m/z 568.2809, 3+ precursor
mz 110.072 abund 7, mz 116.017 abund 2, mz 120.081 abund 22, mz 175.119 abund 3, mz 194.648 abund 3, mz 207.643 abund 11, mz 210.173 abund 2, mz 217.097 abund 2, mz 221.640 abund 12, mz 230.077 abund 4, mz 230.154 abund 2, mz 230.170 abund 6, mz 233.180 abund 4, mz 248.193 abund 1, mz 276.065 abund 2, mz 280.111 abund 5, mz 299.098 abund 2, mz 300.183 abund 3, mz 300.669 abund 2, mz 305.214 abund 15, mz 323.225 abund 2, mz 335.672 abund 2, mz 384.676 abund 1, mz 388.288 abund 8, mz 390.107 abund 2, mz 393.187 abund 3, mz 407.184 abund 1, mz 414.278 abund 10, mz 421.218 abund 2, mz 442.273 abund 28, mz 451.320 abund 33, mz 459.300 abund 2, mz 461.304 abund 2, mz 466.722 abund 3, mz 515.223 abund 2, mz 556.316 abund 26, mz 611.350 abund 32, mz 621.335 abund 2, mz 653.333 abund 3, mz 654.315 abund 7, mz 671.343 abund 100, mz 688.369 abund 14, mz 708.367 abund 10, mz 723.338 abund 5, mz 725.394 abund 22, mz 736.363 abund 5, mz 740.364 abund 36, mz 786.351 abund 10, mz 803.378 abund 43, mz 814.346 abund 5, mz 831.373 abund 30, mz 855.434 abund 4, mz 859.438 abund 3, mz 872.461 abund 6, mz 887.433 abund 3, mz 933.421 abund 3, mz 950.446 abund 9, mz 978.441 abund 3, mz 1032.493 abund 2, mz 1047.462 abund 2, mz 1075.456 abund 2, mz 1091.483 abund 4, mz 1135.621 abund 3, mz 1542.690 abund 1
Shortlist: {"[+304.2071]-HNDC[+57.0215]FNC[+57.0215]K[+304.2071]": "very high"}
Molecular formula: C59[13C]14H113N17[15N]4O21S2 | Mass error: -0.2 ppm | Backbone bonds with an ion: 7 of 7 | Protein match: Four and a half LIM domains protein 2 (FHL2, A0A9F2R1F9) | Organism: Python bivittatus | Specificity: one end was not made by the enzyme
Explained peaks:
immonium H 110.072
immonium F 120.081
b1++ 221.640
internal ND 230.077
internal DC[+57.0215] 276.065
cleaved tag 305.214
internal NDC[+57.0215] 390.107
b4-H2O++ 407.184
a1 414.278
b1 442.273
y1 451.320
b2 556.316
y2 611.350
b3-H2O 653.333
b3-NH3 654.315
b3 671.343
y3-NH3 708.367
y3 725.394
a4 803.378
b4-NH3 814.346
b4 831.373
y4-NH3 855.434
y4 872.461
a5 950.446
b5 978.441
y5 1032.493
b6-NH3 1075.456

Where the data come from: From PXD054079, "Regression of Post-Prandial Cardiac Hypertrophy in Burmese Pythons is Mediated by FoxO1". This sample is of Python bivittatus origin. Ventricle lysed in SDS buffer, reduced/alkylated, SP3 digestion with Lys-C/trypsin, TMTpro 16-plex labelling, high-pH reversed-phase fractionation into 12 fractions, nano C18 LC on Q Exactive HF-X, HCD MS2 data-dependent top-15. Conditions of this sample: material: heart ventricle tissue; mixed: pooled feeding timepoints (TMT multiplex). Digestion enzyme: trypsin. What were the spectra measured on? Q Exactive HF-X. Fragment peaks have been charge-reduced to 1+ wherever their charge could be determined.